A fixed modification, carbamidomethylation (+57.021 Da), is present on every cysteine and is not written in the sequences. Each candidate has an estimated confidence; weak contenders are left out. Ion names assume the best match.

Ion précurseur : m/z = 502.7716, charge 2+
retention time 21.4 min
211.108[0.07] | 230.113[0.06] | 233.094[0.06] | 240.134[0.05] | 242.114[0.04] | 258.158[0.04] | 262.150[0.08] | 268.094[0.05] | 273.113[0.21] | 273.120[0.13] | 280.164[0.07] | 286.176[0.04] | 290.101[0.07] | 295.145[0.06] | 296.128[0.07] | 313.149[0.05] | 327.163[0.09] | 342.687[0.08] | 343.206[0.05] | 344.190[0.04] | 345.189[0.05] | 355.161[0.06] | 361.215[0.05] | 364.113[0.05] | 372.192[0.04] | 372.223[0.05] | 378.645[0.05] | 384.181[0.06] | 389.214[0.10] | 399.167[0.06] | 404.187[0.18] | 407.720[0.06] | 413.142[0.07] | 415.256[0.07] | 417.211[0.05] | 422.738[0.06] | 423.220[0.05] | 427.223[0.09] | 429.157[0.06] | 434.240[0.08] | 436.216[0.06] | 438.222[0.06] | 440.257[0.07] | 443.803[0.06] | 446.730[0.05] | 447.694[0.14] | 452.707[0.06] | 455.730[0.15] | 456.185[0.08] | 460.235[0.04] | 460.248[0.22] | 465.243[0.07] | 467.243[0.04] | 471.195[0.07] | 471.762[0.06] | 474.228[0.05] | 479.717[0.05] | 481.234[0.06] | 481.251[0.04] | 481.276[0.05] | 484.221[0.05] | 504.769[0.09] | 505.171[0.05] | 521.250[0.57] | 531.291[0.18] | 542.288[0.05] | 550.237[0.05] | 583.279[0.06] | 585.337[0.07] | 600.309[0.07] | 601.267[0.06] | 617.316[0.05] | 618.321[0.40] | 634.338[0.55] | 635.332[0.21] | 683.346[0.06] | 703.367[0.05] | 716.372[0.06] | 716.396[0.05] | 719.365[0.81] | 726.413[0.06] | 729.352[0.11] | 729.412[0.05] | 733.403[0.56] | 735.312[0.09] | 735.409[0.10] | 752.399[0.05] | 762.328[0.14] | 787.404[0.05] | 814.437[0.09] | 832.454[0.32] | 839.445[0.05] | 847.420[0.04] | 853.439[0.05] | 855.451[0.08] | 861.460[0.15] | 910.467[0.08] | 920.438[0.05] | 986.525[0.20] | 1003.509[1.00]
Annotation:
- 230.113: int(SAA)
- 273.120: y2-NH3
- 286.176: b3
- 372.192: y3-NH3
- 389.214: y3
- 407.720: y8-H2O 2+
- 460.248: y4
- 531.291: y5
- 600.309: y6-H2O
- 618.321: y6
- 719.365: y7
- 814.437: y8-H2O
- 832.454: y8
Shortlist:
- TALTSAAVDR (very strong)
Modifications: none
Error: -1.2 ppm
Share of listed intensity explained: 23%
Protein match: Signal peptide peptidase A (sppA, A0A0H3C8B4)
Species: Caulobacter vibrioides
Measured neutral mass: 1003.529 Da
Residues the ladder does not order: T1-A2, V8-R10
Likely co-fragmented peptide: SGQVICVSR, charge 2, m/z 503.26; its peaks: y2 262.150, y4 521.250, y5 634.338, y6 733.403, y7 861.460

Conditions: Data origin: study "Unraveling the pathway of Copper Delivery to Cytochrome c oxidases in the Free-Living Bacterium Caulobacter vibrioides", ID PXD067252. The material is from Caulobacter vibrioides NA1000. Recorded for this sample: strain: NA1000; material: whole cells. The peptides result from digestion with trypsin. Data acquired on timsTOF Pro.